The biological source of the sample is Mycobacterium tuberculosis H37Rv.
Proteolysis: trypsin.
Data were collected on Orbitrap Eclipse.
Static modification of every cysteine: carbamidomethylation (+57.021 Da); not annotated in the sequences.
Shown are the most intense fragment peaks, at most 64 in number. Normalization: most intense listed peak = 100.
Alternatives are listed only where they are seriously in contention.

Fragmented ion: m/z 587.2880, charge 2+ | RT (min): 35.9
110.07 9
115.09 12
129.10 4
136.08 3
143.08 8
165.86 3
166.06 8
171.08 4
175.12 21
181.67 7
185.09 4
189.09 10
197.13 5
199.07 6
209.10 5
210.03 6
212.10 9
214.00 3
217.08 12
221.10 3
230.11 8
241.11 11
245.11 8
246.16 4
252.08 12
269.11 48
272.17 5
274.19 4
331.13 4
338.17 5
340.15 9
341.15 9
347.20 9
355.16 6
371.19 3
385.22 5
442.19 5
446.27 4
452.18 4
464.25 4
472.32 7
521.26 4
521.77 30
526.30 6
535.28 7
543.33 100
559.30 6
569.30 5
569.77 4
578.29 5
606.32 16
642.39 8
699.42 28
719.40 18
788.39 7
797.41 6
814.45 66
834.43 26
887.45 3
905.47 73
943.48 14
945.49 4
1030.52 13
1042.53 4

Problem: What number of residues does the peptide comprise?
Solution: Residues: 11.

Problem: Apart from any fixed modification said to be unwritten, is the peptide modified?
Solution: No, there is none to report.

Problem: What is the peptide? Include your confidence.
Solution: MHADLAATTSR
Estimated confidence: 99%

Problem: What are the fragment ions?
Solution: 905.47 -> y9, 269.11 -> b2, 521.77 -> y10^2, 834.43 -> y8, 175.12 -> y1, 719.40 -> y7, 606.32 -> y6, 241.11 -> a2, 110.07 -> imm. H, 340.15 -> b3, 535.28 -> y5, 578.29 -> p-H2O^2, 1042.53 -> y10, 464.25 -> y4, 371.19 -> ADLA internal
Probably mixed in: AASENGVPVTAR, 2+, precursor 586.31. Ions: 143.08 -> b2, 230.11 -> b3, 246.16 -> y2, 347.20 -> y3, 446.27 -> y4, 543.33 -> y5, 642.39 -> y6, 699.42 -> y7